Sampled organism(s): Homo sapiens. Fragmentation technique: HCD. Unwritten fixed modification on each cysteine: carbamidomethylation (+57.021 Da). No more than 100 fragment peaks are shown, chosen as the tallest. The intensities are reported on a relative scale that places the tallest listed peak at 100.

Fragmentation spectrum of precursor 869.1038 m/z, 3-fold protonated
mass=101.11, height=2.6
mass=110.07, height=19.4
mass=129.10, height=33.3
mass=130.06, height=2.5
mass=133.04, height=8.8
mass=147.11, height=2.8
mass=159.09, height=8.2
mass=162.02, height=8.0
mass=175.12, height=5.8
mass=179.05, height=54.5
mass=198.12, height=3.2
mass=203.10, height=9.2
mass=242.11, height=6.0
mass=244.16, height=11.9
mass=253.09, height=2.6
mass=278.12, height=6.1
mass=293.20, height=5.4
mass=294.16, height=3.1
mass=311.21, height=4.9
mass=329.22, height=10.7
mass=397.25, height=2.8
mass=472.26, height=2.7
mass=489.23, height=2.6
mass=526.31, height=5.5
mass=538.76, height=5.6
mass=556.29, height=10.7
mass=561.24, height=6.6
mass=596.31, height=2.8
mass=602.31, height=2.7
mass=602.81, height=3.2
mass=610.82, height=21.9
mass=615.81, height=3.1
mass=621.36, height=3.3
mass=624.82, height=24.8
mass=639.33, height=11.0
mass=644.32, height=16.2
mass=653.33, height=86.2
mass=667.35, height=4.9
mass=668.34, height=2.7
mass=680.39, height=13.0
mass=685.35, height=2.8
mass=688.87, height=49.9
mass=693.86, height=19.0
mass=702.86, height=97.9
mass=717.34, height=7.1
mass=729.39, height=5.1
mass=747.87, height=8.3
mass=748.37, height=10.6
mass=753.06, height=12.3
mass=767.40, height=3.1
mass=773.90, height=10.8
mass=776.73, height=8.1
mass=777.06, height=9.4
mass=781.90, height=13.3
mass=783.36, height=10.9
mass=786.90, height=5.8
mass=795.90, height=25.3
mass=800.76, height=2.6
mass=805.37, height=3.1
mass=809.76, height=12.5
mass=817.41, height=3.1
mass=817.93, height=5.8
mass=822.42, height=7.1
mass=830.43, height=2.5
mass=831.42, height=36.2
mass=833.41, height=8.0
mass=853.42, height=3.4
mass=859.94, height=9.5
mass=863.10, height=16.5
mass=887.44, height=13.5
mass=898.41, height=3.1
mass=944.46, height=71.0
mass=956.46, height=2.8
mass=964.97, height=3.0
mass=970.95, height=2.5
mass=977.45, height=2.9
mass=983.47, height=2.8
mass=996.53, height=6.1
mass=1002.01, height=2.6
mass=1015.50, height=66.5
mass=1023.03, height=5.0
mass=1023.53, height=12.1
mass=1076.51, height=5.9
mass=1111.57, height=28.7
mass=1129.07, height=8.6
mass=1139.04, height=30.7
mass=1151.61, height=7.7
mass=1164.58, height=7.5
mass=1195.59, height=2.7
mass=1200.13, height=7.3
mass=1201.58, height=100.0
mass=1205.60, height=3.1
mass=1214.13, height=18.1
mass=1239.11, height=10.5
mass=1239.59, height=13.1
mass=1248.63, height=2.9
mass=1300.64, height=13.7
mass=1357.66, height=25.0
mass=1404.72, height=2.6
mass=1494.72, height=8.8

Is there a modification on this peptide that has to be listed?
Nope.

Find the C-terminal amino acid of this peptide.
Cysteine (C).

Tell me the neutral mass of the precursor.
2604.290 Da, i.e. (m/z − 1.00728) × 3.

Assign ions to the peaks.
101.11 a1+, 110.07 immonium H, 133.04 immonium C(cam), 159.09 immonium W, 179.05 y1+, 198.12 b2-H2O+, 253.09 internal DH, 278.12 y2+, 294.16 internal HGV, 311.21 b3-H2O+, 329.22 b3+, 556.29 b10++, 561.24 y5+, 615.81 b11-H2O++, 624.82 b11++, 644.32 b12-H2O++, 653.33 b12++, 668.34 internal PLRDGE, 693.86 b13-H2O++, 702.86 b13++, 717.34 y6+, 747.87 y14++, 748.37 y14++ 13C, 786.90 b14-H2O++, 795.90 b14++, 805.37 y15++, 822.42 b15-H2O++, 831.42 b15++, 859.94 b16++, 863.10 precursor-H2O+++, 887.44 y8+, 898.41 y17++, 944.46 y9+, 996.53 b9+, 1015.50 y10+, 1023.03 b19++, 1023.53 b19++ 13C, 1111.57 b10+, 1129.07 b21++, 1139.04 y21++, 1164.58 b22++, 1195.59 y22++, 1201.58 y11+, 1205.60 b23-NH3++, 1214.13 b23++, 1239.11 y23++, 1248.63 b11+, 1300.64 y12+, 1357.66 y13+, 1404.72 b13+, 1494.72 y14+

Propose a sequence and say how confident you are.
KSIPLRDGEDHGVWAGGLRPDAVC (prob. 0.99)

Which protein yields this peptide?
Tektin-1 (TEKT1, Q969V4), residues 395 to 418.

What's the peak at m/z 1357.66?
At m/z 1357.66: y13+, corresponding to the last 13 residues (GVWAGGLRPDAVC), charge 1+.

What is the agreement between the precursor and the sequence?
The calculated m/z comes out at 869.1028, for an error of +1.1 ppm.